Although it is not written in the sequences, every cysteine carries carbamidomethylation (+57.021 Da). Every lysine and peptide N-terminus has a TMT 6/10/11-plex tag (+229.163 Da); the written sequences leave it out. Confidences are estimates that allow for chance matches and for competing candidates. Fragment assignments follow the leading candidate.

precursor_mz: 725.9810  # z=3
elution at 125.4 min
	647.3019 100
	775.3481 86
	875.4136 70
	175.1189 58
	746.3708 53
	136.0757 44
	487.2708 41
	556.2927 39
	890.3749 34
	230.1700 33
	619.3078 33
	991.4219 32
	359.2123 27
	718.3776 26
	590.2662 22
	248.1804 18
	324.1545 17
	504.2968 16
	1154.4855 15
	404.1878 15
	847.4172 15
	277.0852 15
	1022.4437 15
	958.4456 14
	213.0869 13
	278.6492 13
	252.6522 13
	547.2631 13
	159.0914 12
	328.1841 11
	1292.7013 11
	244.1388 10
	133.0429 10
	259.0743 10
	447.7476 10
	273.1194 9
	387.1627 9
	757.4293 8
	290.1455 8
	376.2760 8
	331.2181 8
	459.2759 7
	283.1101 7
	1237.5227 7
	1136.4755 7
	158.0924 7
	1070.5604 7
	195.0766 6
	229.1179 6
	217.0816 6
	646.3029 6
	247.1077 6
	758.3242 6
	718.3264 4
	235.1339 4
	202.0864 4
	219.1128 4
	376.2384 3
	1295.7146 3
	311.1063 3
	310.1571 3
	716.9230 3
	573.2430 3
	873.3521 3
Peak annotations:
647.30  b3
775.35  y6
875.41  b5
175.12  y1
746.37  b4
136.08  Imm-Y
487.27  b2
890.37  y7
230.17  tag ion
619.31  a3
991.42  y8
359.21  b1
718.38  a4
590.27  y4
1154.49  y9
404.19  y3
847.42  a5
277.09  int. EM(ox)
1022.44  b6
958.45  b6-CH4SO
159.09  Imm-W
133.04  Imm-C(cam)
259.07  int. EM(ox)-H2O
273.12  y2-NH3
387.16  y3-NH3
290.15  y2
331.22  a1
459.28  a2
283.11  int. M(ox)Y-CO
1237.52  y10-CH4SO
1136.48  y9-H2O
158.09  y1-NH3
229.12  int. VE
217.08  int. TD
758.32  y6-NH3
718.33  y5
311.11  int. M(ox)Y
573.24  y4-NH3
873.35  y7-NH3
Proposed sequence: EQCVEM(ox)YTDGQWNDR [very strong]
Modifications: oxidation on M6
Monoisotopic mass: 2174.9200 Da
Explained intensity: 78%
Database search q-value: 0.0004
Neutral mass: 2174.921 Da
Residues the ladder does not order: none

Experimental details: organism=Homo sapiens. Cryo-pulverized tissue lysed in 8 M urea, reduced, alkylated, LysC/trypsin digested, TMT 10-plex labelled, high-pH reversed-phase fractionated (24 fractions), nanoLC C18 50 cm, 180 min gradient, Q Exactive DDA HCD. Recorded for this sample: material: lung tissue; clinical group: never-smoker lung adenocarcinoma without EGFR or ALK alteration; extract: tryptic peptides, high-pH reversed-phase fraction, global proteome; fraction: 2. Peptides were generated by digestion with trypsin. Precursors were fragmented using HCD; instrument: Q Exactive.